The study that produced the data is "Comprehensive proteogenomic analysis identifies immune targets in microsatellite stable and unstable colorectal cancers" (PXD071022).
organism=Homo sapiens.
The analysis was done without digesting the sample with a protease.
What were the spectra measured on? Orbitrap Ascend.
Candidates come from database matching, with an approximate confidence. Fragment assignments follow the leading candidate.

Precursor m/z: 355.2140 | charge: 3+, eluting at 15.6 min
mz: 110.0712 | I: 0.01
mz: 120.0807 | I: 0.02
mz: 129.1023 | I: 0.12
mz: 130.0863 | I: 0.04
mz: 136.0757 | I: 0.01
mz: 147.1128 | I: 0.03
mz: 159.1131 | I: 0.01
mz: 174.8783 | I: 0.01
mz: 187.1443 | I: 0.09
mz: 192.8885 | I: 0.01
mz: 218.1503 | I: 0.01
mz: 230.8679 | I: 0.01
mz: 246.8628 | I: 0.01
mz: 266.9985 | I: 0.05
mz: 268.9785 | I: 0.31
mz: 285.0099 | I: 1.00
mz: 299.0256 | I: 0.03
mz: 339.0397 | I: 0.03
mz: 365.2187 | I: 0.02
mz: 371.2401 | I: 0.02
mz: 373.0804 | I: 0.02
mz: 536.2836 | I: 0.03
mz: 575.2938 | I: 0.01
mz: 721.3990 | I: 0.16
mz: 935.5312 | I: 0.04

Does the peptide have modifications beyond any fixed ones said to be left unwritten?
No reportable modification.

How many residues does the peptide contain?
The peptide is 10 residues long.

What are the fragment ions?
147.1128 y1, 218.1503 y2, 365.2187 y3, 536.2836 y5, 721.3990 y7, 935.5312 y9, 129.1023 y1-H2O, 130.0863 y1-NH3, 120.0807 Imm-F

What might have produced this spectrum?
KTIGKGNFAK, 0.99

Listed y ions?
y1, y2, y3, y5, y7 and y9.

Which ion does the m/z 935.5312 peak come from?
At m/z 935.5312: y9, corresponding to the last 9 residues (TIGKGNFAK), charge 1+.